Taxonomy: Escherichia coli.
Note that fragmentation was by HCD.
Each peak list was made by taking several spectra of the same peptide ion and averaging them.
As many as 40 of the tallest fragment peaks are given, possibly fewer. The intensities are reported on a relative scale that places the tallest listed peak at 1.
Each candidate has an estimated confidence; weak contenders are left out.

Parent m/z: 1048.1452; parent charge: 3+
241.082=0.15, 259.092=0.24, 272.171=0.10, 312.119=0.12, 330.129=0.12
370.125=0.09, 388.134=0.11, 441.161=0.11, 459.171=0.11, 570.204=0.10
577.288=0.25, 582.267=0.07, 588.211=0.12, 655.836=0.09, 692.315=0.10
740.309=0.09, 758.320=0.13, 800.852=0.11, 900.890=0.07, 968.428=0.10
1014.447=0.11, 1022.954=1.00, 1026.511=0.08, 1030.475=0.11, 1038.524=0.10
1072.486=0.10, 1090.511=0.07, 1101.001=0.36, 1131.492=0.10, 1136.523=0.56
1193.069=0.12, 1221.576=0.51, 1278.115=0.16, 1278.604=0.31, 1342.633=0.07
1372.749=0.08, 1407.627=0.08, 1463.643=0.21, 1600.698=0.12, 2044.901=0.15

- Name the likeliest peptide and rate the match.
  1. EAEEELGIAGVPFAEHGQFYFEDKNC[Carbamidomethyl]R (probable)

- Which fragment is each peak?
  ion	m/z
internal EE-H2O	241.082
internal EE	259.092
b_3-H2O+	312.119
b_3+	330.129
internal EEE-H2O	370.125
internal EEE	388.134
b_4-H2O+	441.161
b_4+	459.171
b_5-H2O+	570.204
y_4+	577.288
internal PFAEH	582.267
b_5+	588.211
y_5+	692.315
b_7-H2O+	740.309
b_7+	758.320
y_12++	800.852
y_14++	900.890
y_7+	968.428
y_16-NH3++	1014.447
y_16++	1022.954
y_17++	1072.486
y_18++	1101.001
y_8+	1131.492
y_19++	1136.523
y_20++	1193.069
y_21++	1221.576
y_22++	1278.115
y_22++ isotope	1278.604
y_11+	1463.643
y_12+	1600.698
y_16+	2044.901

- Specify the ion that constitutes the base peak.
  mz=1022.954; ion=y_16++; description=the last 16 residues (PFAEHGQFYFEDKNCR), charge 2+